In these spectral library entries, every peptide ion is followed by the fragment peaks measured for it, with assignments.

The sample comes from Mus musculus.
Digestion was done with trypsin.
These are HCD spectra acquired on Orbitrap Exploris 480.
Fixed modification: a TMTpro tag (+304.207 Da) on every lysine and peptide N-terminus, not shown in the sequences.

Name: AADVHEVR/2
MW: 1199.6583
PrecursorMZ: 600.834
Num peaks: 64
120.080 9
158.092 8 y1-NH3
175.118 30 y1
184.169 9
195.112 5
213.123 10
226.634 42
230.169 9
237.133 5
267.107 7
274.186 43 y2
298.200 3
299.203 3
305.213 5 intact tag
310.174 12
336.219 6
348.165 3 internal VHE-H2O
366.176 10 internal VHE
376.250 3 b1
386.271 3
399.723 6 b5^2+
400.225 9
407.227 12
432.218 9
450.749 3
464.245 4 b6^2+
464.746 10
477.261 4
504.279 4
523.260 7 y4-NH3
540.286 4 y4
541.289 4
562.313 30 b3
592.823 4
618.280 7
639.354 39 y5
640.357 50
647.329 6
661.380 14 b4
737.516 3
771.358 5
773.364 7
799.443 6
871.432 3
872.432 5
900.487 3
927.481 4 b6
928.484 7
954.478 5
972.502 8
1012.492 4
1026.513 4
1027.508 11
1028.516 13
1029.521 20
1040.680 3
1041.668 3
1042.670 6
1043.534 6
1044.536 72
1045.541 75
1046.544 100
1072.530 5
1074.538 6
Match probability: 0.99

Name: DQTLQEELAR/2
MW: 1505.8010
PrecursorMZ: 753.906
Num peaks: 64
158.092 3 y1-NH3
175.118 23 y1
226.635 16
229.128 4 y2-NH3
230.113 2
232.176 3
233.179 3
241.081 1
242.149 2
246.155 3 y2
258.107 4
259.091 2
305.213 2 intact tag
326.170 1
342.212 2 y3-NH3
359.238 13 y3
372.714 3
381.718 2
387.149 3 internal QEE
420.239 10 b1
445.749 2
483.207 2
488.280 12 y4
500.233 2 internal LQEE
510.269 2
520.301 2 a2
548.298 5 b2
600.296 2 y5-NH3
617.322 4 y5
621.350 1 a3
631.334 3 b3-H2O
649.345 10 b3
730.354 1
744.420 1 b4-H2O
744.897 2 parent-H2O^2+
745.380 4 y6
762.429 12 b4
858.464 4 y7
890.487 6 b5
959.512 5 y8
987.439 2
1019.527 3 b6
1069.556 4 y9-H2O
1070.545 7 y9-NH3
1087.569 35 y9
1120.575 1 a7
1131.547 2 b7-NH3
1148.572 9 b7
1172.557 1
1185.573 1
1202.594 4
1256.609 2
1261.660 2 b8
1274.627 7
1287.628 2
1301.643 3
1302.643 4
1327.650 6
1328.645 16
1344.669 17
1345.668 78
1346.667 100
1373.669 4
1374.664 6
Match probability: 0.99

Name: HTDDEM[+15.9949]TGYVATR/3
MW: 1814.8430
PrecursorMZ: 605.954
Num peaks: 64
136.075 7 Y immonium
158.092 4 y1-NH3
169.133 3
175.118 27 y1
207.642 8
213.086 4
221.639 12 b1^2+
226.629 5
226.637 22
239.113 3
249.161 3
254.160 3
255.144 6
258.166 4
259.139 3 y2-NH3
263.158 5 b2-H2O^2+
272.171 100
276.166 4 y2
284.679 3
287.149 3
287.158 2
288.154 4
305.164 3
305.213 4 intact tag
315.152 3
320.159 2 internal GYV
320.671 3 b3-H2O^2+
329.676 9 b3^2+
347.202 10 y3
378.184 9 b4-H2O^2+
387.189 30 b4^2+
388.892 4
414.276 7 a1
437.712 9
442.271 15 b1
442.706 5 b5-H2O^2+
446.270 11 y4
451.710 24 b5^2+
464.872 4
484.223 3
493.230 3
513.211 5
525.228 5 b6^2+
528.861 6
531.220 10
543.317 3 b2
595.255 3 b8-H2O^2+
609.332 11 y5
658.344 6 b3
666.353 30 y6
680.368 9
727.342 3
762.340 3
767.401 19 y7
773.373 7 b4
850.437 8 y8-CH4SO
902.414 4 b5
939.420 3
961.469 4
979.483 4 y9-CH4SO
1053.501 5
1056.510 4
1209.530 3 y11-CH4SO
1310.582 4 y12-CH4SO
Match probability: 0.99